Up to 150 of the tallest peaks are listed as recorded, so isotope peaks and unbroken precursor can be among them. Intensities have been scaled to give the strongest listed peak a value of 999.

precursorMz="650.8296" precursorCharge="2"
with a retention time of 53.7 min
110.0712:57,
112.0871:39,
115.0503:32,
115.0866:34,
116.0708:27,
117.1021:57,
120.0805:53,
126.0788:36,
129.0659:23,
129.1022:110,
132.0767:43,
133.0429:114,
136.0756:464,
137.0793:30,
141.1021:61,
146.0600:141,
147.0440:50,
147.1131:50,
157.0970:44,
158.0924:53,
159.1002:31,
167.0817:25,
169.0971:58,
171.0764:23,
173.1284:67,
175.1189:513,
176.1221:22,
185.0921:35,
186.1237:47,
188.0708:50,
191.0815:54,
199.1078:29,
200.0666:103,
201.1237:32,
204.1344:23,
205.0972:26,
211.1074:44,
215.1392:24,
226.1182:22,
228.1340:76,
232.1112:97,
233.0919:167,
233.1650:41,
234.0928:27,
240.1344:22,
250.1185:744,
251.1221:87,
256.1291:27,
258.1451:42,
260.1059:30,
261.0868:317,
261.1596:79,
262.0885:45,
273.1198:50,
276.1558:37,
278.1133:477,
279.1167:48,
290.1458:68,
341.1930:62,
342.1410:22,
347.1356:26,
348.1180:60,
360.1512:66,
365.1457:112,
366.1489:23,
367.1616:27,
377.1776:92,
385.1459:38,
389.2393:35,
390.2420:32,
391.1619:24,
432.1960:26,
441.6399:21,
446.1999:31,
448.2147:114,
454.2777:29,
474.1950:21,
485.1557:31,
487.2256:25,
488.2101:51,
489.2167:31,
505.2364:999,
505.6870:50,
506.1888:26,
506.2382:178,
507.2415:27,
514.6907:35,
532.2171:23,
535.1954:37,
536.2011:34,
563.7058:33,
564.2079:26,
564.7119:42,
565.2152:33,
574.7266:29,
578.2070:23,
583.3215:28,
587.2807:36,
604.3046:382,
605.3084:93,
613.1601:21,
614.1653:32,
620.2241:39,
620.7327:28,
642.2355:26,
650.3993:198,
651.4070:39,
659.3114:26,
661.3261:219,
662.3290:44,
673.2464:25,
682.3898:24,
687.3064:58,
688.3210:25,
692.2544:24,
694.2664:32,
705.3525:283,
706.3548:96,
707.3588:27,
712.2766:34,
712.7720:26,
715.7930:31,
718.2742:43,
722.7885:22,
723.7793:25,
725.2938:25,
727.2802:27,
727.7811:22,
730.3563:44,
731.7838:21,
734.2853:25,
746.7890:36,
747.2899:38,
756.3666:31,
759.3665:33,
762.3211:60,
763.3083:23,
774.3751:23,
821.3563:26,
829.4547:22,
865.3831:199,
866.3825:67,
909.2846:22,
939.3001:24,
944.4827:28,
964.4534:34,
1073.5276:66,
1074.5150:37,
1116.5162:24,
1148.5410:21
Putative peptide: VQEDFVEIHGK (fairly high)
Chemical formula: C58H89N15O19
Error: -1.0 ppm
Cleavages seen: 9 of 10
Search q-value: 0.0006
Source protein: Alpha-crystallin A chain (CRYAA, P02470)
Ions assigned: 110.0712 (imm H), 120.0805 (imm F), 129.1022 (y1-H2O), 147.1131 (y1), 186.1237 (y2-H2O), 204.1344 (y2), 211.1074 (b2-NH3), 228.1340 (b2), 341.1930 (y3), 454.2777 (y4), 583.3215 (y5), 682.3898 (y6), 829.4547 (y7), 944.4827 (y8), 1073.5276 (y9)

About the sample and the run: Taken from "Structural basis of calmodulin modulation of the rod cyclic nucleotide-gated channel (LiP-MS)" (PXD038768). Source organism: Bos taurus. Experimental condition: material: rod outer segment membranes. Digest: trypsin. Note that the data were acquired on Orbitrap Exploris 480 with HCD fragmentation.